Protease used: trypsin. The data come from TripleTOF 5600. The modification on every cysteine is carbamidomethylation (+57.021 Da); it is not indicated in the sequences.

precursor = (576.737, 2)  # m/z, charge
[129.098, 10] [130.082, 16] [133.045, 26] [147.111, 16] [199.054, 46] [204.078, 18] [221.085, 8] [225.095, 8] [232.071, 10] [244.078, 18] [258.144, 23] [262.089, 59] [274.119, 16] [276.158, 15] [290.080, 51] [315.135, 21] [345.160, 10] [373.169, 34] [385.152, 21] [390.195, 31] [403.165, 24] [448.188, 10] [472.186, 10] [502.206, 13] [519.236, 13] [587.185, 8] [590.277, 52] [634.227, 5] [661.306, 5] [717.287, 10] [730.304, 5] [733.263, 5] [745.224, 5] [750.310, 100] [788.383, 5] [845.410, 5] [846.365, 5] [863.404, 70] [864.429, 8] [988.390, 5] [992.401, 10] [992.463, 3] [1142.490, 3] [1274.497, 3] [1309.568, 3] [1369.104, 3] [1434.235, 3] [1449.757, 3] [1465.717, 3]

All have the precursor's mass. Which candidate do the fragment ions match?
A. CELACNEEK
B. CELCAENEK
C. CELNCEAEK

Answer: B

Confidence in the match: 0.99
Peak annotations: 133.045 -> a(1); 147.111 -> y(1); 258.144 -> y(2)-H2O; 262.089 -> a(2); 274.119 -> int. LC; 276.158 -> y(2); 290.080 -> b(2); 345.160 -> int. LCA; 373.169 -> y(3)-NH3; 385.152 -> b(3)-H2O; 390.195 -> y(3); 403.165 -> b(3); 502.206 -> y(4)-NH3; 519.236 -> y(4); 590.277 -> y(5); 634.227 -> b(5); 750.310 -> y(6); 846.365 -> y(7)-NH3; 863.404 -> y(7)